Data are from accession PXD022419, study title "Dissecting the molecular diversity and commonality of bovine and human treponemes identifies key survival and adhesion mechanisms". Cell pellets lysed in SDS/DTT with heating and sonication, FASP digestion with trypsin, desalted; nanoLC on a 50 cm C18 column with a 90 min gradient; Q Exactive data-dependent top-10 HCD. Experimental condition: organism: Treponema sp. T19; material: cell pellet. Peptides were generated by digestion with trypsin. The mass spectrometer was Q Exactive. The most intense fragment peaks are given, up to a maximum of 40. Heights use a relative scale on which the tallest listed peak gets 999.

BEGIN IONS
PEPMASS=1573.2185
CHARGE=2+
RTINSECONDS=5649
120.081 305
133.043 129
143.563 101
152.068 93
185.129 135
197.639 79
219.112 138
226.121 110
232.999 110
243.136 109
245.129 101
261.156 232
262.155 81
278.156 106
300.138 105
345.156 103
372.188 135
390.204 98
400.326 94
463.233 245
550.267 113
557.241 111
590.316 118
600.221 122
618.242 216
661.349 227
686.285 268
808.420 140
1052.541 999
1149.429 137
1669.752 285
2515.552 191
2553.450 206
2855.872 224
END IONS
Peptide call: IAFGC[Carbamidomethyl]PAMGAEELEPDEFEPFFASIENK, probable, 90%
Theoretical neutral mass: 3144.4096 Da
Error: +4.1 ppm
Explained intensity: 66%
Fragment matches:
- 120.08: imm(F)
- 133.04: imm(C(cam))
- 185.13: b2
- 219.11: int. AF
- 243.14: int. EL
- 245.13: int. PF
- 261.16: y2
- 300.14: int. PAM
- 372.19: y3-H2O
- 390.20: y3
- 463.23: int. PFFA
- 550.27: int. PFFAS
- 557.24: int. PAMGAE
- 590.32: y5
- 618.24: int. PDEFE
- 661.35: y6
- 808.42: y7
- 1052.54: y9
- 1669.75: y14